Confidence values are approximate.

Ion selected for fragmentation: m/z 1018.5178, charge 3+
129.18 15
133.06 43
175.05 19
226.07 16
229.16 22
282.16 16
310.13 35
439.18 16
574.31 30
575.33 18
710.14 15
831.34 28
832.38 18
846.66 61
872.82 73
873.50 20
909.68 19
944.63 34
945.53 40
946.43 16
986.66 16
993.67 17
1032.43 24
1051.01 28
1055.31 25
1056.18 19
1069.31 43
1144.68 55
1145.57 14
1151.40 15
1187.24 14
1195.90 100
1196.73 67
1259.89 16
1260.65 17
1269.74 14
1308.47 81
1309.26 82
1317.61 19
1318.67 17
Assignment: (-17.03)-QVVEPGAPALHAIADHFGANMIAADGTLQR
Conf.: probable
Modifications: cyclisation to pyroglutamate on the N-terminus; Formula: C134H209N39O41S; Mass error: +4.2 ppm; Matched intensity: 53%; Bonds covered: 13 of 29; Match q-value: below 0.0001; Precursor neutral mass: 3052.532 Da; Order taken from the database: Q1-V3, G6-A7, P8-L10, A12-F17, A19-M21, A23-D25, T27-Q29
Fragment ions: y1 at 175.05; a3 at 282.16; b3 at 310.13; b4 at 439.18; y5 at 574.31; y8 at 831.34; b26+++ at 846.66; y26+++ at 872.82; y9 at 944.63; b10 at 945.53; b10 isotope at 946.43; y19++ at 986.66; y20++ or b21++ at 1055.31; y23++ at 1195.90; y25++ at 1259.89; y12 at 1260.65; y26++ at 1308.47; y13 at 1317.61; y13 isotope at 1318.67

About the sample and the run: The digesting enzyme was trypsin. The mass spectrometer used was Orbitrap Fusion, with HCD as the fragmentation method. Fragment tolerance: 0.5 m/z.